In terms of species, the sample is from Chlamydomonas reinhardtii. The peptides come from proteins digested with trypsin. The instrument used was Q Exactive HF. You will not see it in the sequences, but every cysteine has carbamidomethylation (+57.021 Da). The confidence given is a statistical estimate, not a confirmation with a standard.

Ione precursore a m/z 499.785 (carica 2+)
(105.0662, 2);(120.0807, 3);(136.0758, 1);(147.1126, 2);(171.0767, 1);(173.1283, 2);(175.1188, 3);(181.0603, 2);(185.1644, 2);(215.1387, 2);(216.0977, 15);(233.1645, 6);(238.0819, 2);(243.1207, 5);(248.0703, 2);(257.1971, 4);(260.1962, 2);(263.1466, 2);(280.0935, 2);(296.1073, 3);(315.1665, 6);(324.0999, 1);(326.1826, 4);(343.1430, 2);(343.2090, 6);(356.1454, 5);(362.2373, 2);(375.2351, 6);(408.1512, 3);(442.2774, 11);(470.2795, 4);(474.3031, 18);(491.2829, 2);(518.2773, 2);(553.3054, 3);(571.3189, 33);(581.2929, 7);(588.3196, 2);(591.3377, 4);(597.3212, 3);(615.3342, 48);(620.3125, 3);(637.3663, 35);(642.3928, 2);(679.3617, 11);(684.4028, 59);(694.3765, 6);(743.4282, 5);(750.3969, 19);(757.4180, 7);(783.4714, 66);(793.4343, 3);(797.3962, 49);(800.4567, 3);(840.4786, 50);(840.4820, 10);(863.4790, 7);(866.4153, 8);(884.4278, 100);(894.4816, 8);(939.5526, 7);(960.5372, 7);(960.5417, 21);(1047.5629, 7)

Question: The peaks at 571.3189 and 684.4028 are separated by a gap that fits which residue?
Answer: The step is 113.0839; leucine or isoleucine (L/I) has residue mass 113.0841 and matches it.

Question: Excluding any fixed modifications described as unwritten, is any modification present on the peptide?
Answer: None.

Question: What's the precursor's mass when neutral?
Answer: First m/z − 1.00728, then × 2: 997.555 Da.

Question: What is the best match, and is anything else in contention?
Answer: SQVIEVPAR
Assignment confidence: near certain, 99%

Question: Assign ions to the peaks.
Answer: 175.1188: y1 | 343.2090: y3 | 442.2774: y4 | 571.3189: y5 | 684.4028: y6 | 783.4714: y7 | 216.0977: b2 | 315.1665: b3 | 326.1826: y3-NH3 | 553.3054: y5-H2O
Probably mixed in: ISCYVTVR (2+, m/z 499.26): 375.2351: y3 | 474.3031: y4 | 637.3663: y5 | 797.3962: y6 | 884.4278: y7